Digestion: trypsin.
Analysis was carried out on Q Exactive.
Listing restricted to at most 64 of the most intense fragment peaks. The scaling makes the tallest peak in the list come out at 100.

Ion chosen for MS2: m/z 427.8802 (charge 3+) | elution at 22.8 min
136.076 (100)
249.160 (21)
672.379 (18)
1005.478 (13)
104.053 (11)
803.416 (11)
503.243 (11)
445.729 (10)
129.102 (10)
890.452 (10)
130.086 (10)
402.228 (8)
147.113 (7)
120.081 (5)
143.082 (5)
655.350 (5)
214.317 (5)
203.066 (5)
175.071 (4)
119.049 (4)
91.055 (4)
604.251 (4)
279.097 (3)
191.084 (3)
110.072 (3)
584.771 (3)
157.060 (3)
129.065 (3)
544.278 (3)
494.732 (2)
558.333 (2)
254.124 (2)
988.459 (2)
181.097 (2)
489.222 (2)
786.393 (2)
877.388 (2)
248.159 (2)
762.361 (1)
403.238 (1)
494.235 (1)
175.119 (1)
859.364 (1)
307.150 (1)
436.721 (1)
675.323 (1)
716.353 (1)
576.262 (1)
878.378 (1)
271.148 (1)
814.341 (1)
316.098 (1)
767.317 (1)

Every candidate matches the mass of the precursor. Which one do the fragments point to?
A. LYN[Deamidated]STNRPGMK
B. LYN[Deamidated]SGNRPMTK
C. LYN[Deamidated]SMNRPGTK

Option C.

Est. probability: 99%
Fragment assignments:
147.113 y1
248.159 y2
402.228 y4
558.333 y5
672.379 y6
803.416 y7
890.452 y8
445.729 y8 2+
1005.478 y9
503.243 y9 2+
584.771 y10 2+
489.222 b8 2+
129.102 y1-H2O
130.086 y1-NH3
655.350 y6-NH3
786.393 y7-NH3
436.721 y8-H2O 2+
988.459 y9-NH3
494.235 y9-H2O 2+
494.732 y9-NH3 2+
576.262 y10-NH3 2+
249.160 a2
175.071 N[Deamidated]S-CO internal
203.066 N[Deamidated]S internal
271.148 NR internal
279.097 YN[Deamidated] internal
104.053 imm M
136.076 imm Y